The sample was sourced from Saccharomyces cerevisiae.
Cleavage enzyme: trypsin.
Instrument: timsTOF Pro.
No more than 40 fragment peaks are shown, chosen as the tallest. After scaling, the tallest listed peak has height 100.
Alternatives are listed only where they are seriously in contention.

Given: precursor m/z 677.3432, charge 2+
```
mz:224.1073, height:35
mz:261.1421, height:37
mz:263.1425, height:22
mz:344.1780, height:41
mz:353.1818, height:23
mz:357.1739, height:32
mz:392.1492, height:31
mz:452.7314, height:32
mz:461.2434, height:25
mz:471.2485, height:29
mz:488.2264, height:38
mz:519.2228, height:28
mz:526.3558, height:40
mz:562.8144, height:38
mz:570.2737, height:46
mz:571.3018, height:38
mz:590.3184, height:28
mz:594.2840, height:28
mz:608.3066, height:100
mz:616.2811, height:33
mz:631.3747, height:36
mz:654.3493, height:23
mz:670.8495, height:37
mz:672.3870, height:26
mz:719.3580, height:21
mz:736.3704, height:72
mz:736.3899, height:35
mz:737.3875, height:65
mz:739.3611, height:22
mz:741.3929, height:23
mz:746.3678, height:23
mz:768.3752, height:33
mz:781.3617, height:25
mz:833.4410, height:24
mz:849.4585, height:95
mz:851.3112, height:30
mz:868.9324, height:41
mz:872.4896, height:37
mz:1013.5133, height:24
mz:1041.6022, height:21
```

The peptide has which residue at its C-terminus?
Arginine, written R.

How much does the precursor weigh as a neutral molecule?
1352.672 Da, found by subtracting 1.00728 from the m/z and multiplying the difference by 2.

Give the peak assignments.
y4 (461.2434) | y5 +F (608.3066) | y6 +Q (736.3704) | y7 +L (849.4585) | b3 +FDE (392.1492) | b6 +LLQ (746.3678) | y6-17 (719.3580)

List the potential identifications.
FDELLQFAQSR
Probability correct: 99%
Lower-ranked matches: none

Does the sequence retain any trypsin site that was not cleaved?
No missed sites.